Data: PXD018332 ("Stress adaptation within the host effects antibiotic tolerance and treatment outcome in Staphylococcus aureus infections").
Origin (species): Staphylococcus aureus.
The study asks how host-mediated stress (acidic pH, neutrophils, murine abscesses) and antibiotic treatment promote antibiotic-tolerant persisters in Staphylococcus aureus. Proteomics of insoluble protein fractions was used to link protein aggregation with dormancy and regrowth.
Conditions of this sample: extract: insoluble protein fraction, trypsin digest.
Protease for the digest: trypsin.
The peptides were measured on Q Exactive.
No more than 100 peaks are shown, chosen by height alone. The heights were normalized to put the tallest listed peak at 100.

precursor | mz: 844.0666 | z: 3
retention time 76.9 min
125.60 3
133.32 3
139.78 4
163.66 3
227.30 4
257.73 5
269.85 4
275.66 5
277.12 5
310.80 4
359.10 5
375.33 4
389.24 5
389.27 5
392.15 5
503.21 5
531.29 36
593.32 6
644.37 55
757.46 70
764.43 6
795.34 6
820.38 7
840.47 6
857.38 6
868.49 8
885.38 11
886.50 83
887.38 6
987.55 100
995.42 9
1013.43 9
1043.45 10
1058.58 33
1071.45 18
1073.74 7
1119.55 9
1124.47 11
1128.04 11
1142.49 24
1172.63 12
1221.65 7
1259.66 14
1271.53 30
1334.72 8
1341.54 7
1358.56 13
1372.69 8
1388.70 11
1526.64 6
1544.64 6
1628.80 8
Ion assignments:
531.29 → y4
644.37 → y5
757.46 → y6
886.50 → y7
987.55 → y8
1058.58 → y9
1172.63 → y10
1259.66 → y11
1388.70 → y12
277.12 → b2
392.15 → b3
885.38 → b7
1071.45 → b8
1142.49 → b9
1271.53 → b10
1358.56 → b11
868.49 → y7-H2O
1628.80 → y14-NH3
1124.47 → b9-H2O
1341.54 → b11-NH3
857.38 → a7
1043.45 → a8
What it could be:
#1 FEDELNHWAESNATELLNEIR	99%
Modifications: none | Chemical formula: C110H164N30O39 | Intensity explained: 77% | Bonds covered: 13 of 20 | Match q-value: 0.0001 | Measured neutral mass: 2529.178 Da